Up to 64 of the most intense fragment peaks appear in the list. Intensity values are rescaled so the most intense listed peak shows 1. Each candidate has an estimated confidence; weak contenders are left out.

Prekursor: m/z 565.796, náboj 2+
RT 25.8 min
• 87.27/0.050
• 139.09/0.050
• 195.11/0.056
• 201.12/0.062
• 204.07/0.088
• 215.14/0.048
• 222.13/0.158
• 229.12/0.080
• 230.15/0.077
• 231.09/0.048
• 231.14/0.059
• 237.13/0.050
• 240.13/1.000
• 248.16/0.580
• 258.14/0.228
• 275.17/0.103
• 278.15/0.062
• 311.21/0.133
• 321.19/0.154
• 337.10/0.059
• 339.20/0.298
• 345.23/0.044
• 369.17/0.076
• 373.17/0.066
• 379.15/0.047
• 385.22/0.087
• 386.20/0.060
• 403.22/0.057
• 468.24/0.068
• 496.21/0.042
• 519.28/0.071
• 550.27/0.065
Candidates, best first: {"(-17.03)-QKVELM(+15.99)QQK": "99%"}
Modified residues: cyclisation to pyroglutamate on the N-terminus and oxidation on M6
Chemical formula: C48H83N13O16S
Intensity explained: 60%
Annotation:
• 87.27/0.050 "?"
• 139.09/0.050 "?"
• 195.11/0.056 "?"
• 201.12/0.062 "?"
• 204.07/0.088 "?"
• 215.14/0.048 "?"
• 222.13/0.158 "b2-H2O"
• 229.12/0.080 "internal VE"
• 230.15/0.077 "?"
• 231.09/0.048 "?"
• 231.14/0.059 "?"
• 237.13/0.050 "?"
• 240.13/1.000 "b2"
• 248.16/0.580 "?"
• 258.14/0.228 "y2-NH3"
• 275.17/0.103 "y2"
• 278.15/0.062 "?"
• 311.21/0.133 "a3"
• 321.19/0.154 "b3-H2O"
• 337.10/0.059 "?"
• 339.20/0.298 "b3"
• 345.23/0.044 "?"
• 369.17/0.076 "?"
• 373.17/0.066 "?"
• 379.15/0.047 "?"
• 385.22/0.087 "y3-H2O"
• 386.20/0.060 "y3-NH3"
• 403.22/0.057 "y3"
• 468.24/0.068 "b4"
• 496.21/0.042 "?"
• 519.28/0.071 "?"
• 550.27/0.065 "y4"

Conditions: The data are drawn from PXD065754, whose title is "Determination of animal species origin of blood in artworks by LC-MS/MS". The protease used was trypsin. The mass spectrometer used for acquisition was timsTOF HT.